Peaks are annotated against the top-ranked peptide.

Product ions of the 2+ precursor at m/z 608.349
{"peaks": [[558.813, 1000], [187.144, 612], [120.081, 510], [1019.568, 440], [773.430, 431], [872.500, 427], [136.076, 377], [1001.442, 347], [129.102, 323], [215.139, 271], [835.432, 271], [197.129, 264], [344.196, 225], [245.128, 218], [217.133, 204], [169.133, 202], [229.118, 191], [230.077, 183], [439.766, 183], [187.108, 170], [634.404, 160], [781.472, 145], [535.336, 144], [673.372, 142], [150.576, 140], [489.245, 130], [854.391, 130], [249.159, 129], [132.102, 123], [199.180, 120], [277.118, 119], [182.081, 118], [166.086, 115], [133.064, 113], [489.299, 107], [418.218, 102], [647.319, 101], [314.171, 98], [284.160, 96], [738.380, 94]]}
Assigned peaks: 120.081: immonium F, 136.076: immonium Y, 169.133: a2+, 182.081: y1+, 197.129: b2+, 217.133: PF-CO internal, 245.128: PF internal, 344.196: b3+, 489.245: y4+, 489.299: b9++, 558.813: y10++, 773.430: y7+, 872.500: y8+, 1019.568: y9+
Possible sequences: {"VPFVGKVHIGY": 0.99}
Calculated monoisotopic mass: 1214.6812 Da
Intensity explained: 50%
Backbone bonds with an ion: 7 of 10
Measured neutral mass: 1214.683 Da
Residues whose order the peaks leave open: G5-V7, H8-I9

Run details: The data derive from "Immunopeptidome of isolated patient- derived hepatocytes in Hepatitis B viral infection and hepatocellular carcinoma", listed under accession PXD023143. Source species: Homo sapiens. Sample conditions: extract: HLA-I bound peptides (immunoprecipitation). Digestion enzyme: none used. Instrument used: Orbitrap Fusion Lumos. Fragmentation used: HCD.